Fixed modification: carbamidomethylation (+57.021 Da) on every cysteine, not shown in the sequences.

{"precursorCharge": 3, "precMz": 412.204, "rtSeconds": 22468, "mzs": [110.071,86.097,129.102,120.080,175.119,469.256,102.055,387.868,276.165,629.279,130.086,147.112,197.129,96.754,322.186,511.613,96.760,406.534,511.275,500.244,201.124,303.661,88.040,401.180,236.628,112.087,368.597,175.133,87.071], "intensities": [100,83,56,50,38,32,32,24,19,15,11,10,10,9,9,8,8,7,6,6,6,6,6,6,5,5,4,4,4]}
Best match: ERDVEHFFR [firm]
Mods: none
Formula: C55H79N17O16
Backbone bonds with an ion: 6 of 8
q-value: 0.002
Measured neutral mass: 1233.590 Da
Order not fixed by the main ion series: E1-D3
Peak labels: 110.071 = imm(H), 120.080 = imm(F), 175.119 = y1, 469.256 = y3, 102.055 = a1, 629.279 = b5, 322.186 = y2, 406.534 = p-NH3 3+, 500.244 = b4, 303.661 = y4 2+, 88.040 = imm(D), 401.180 = b3, 112.087 = imm(R-NH3)

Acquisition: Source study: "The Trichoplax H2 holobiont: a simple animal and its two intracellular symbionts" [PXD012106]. The sample under study is from Trichoplax sp. H2. The sample: material: whole animals. Enzyme: trypsin. The instrument in this experiment was Q Exactive; ions were fragmented by HCD.